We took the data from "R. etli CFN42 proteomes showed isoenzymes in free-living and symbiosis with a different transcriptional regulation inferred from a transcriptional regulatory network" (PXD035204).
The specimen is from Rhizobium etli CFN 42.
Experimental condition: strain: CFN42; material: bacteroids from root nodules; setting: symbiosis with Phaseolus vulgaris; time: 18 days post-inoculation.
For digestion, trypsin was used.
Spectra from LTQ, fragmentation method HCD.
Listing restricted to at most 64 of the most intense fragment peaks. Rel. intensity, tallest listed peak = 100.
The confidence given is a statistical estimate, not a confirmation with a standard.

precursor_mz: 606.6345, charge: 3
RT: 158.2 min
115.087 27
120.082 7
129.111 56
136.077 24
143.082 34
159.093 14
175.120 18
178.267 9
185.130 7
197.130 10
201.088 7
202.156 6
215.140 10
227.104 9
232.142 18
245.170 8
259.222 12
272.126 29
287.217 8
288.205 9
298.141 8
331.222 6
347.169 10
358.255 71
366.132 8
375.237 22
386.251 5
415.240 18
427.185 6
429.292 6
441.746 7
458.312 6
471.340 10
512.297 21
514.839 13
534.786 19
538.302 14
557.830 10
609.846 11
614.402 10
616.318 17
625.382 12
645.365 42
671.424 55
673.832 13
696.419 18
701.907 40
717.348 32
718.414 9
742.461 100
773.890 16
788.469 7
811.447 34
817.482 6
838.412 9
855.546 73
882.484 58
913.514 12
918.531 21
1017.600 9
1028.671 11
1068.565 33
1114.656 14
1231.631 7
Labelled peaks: 175.12 is y1 +R, 288.21 is y2 +L, 375.24 is y3 +S, 512.30 is y4 +H, 625.38 is y5 +L, 696.42 is y6 +A, 811.45 is y7 +D, 882.48 is y8 +A, 441.75 is y8++, 1068.57 is y9 +W, 534.79 is y9++, 1231.63 is y10 +Y, 616.32 is y10++, 673.83 is y11++ +D, 717.35 is y12++ +S, 773.89 is y13++ +L, 838.41 is y14++ +E, 143.08 is b2 +AA, 272.13 is b3 +E, 115.09 is a2, 366.13 is internal SDY, 136.08 is imm. Y, 159.09 is imm. W
Putative peptide: AAELSDYWADALHSLR (0.99)
PTMs: none
Calculated monoisotopic mass: 1816.8744 Da
Precursor mass error: +4.0 ppm
Taxon: Rhizobium etli